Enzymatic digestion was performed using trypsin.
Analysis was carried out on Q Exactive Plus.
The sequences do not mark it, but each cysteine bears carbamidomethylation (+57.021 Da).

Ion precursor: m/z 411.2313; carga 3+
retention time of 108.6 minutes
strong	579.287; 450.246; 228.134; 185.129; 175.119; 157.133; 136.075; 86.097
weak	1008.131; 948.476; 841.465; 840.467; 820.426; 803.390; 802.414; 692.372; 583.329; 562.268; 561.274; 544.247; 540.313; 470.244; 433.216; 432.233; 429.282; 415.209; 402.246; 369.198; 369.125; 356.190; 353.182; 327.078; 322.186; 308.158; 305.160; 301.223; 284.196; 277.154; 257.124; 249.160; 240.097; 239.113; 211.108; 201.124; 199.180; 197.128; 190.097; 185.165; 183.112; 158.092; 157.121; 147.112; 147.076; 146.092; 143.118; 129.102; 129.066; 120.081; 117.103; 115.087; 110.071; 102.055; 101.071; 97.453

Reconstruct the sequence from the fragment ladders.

Neutral precursor mass: 1230.672 Da, from m/z 411.2313 at charge 3+.

y-ion ladder, read starting at the C-terminus, from H2O plus a proton (19.018):
y1 175.119: +156.101 = R
y2 322.186: +147.067 = F
y3 450.246: +128.060 = Q
y4 579.287: +129.041 = E
y5 692.372: +113.085 = L/I
y6 820.426: +128.054 = Q
y7 948.476: +128.050 = Q
Delta mass, final y ion to intact peptide (MH+): 283.20 = an unassigned stretch

b ions, from the N-terminus, starting at a proton (1.007):
b2 185.129: +184.122 = a gap that could be A + L/I
b3 284.196: +99.067 = V
b5 540.313: +256.117 = a mass that would fit Q + Q

Together the steps give [184.122]VQQLEQFR, with each open stretch written as its mass. Leu and Ile weigh the same, so both are written L.

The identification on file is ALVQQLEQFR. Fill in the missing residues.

- AL: calculated 184.121, observed 184.122
The peptide's calculated mass is 1230.672 Da.

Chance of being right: 99%
Peaks accounted for: 86.10 = Imm-L/I, 101.07 = Imm-Q, 102.06 = Imm-E, 120.08 = Imm-F, 157.13 = a2, 158.09 = y1-NH3, 175.12 = y1, 185.13 = b2, 228.13 = int(VQ), 257.12 = int(QQ), 284.20 = b3, 305.16 = y2-NH3, 322.19 = y2, 356.19 = int(VQQ), 432.23 = y3-H2O, 433.22 = y3-NH3, 450.25 = y3, 540.31 = b5, 561.27 = y4-H2O, 562.27 = y4-NH3, 579.29 = y4, 692.37 = y5, 802.41 = y6-H2O, 820.43 = y6, 948.48 = y7